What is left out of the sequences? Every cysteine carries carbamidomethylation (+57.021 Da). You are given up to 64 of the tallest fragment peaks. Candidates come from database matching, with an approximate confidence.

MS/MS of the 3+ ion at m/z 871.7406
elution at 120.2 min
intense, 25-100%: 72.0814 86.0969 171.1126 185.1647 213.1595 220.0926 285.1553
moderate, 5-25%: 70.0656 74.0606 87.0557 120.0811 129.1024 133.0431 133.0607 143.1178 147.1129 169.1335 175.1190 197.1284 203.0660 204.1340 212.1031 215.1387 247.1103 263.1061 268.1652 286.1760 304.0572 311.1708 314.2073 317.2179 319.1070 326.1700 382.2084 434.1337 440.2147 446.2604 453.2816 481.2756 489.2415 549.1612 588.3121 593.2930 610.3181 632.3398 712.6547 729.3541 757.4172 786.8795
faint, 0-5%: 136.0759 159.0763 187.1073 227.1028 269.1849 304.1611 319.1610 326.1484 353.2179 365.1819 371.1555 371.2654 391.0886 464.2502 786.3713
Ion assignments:
175.1190 y1
757.4172 y7
213.1595 b2
314.2073 b3
353.2179 b4-H2O
185.1647 a2
159.0763 int. TG
197.1284 int. LT-H2O
215.1387 int. LT
319.1070 int. TGC
391.0886 int. CDD
434.1337 int. TGCD
70.0656 imm P
72.0814 imm V
74.0606 imm T
86.0969 imm L/I
87.0557 imm N
120.0811 imm F
133.0431 imm C(cam)
Top candidate: VLTGCDDPWNALDHFDPTAEALR
Confidence: 60%
Probably co-isolated: GINPVEGWDAAWELGK [z=2] - y1 147.1129, b2 171.1126, y2 204.1340, b3 285.1553, y3 317.2179, b4 382.2084, y4 446.2604, b5 481.2756, b6 610.3181, y5 632.3398

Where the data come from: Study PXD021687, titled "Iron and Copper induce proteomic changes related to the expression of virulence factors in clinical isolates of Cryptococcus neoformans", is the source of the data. Sampled organism(s): Cryptococcus neoformans VNI. The sample: strain: clinical isolate 2807 (VNI); material: cytoplasmic protein extract of yeast cells; medium: minimal medium. Digestion of the proteins employed trypsin. Spectra were acquired on Q Exactive HF.